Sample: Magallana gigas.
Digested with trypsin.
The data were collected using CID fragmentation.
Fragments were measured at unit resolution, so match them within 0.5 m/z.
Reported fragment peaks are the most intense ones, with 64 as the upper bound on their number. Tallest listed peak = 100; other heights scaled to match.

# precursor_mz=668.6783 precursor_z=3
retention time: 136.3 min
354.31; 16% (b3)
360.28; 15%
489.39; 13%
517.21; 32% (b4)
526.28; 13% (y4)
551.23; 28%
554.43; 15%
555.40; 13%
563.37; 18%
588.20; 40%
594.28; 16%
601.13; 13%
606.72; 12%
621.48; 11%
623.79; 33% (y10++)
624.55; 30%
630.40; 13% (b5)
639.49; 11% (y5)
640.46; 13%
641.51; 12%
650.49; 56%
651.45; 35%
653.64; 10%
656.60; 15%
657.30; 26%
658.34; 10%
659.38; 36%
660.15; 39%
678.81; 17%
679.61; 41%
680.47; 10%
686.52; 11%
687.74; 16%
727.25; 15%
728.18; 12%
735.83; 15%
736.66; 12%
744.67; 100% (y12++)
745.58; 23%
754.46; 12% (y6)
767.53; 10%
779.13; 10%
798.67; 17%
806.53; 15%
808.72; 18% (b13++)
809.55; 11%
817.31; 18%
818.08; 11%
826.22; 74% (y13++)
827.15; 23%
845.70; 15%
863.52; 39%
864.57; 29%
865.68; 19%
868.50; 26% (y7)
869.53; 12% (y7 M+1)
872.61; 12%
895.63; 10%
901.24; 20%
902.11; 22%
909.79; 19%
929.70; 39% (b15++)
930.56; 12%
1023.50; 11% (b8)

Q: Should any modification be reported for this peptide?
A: Yes, it is modified: cyclisation to pyroglutamate on the N-terminus.

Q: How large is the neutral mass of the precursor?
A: 2003.013 Da = 3 × (m/z − 1.00728).

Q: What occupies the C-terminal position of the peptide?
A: Lysine, i.e. K.

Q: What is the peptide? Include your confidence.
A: (-17.03)-QLEYLQHQLNDLHLEK (99%)

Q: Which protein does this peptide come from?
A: Dynactin subunit 2 (A0A8W8MFQ6), residues 230 to 245 (other genes whose proteins hold it: 2).

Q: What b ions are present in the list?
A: b3, b4, b5, b8, b13 and b15.

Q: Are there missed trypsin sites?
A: No missed sites.

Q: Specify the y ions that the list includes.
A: y4, y5, y6, y7, y10, y12 and y13.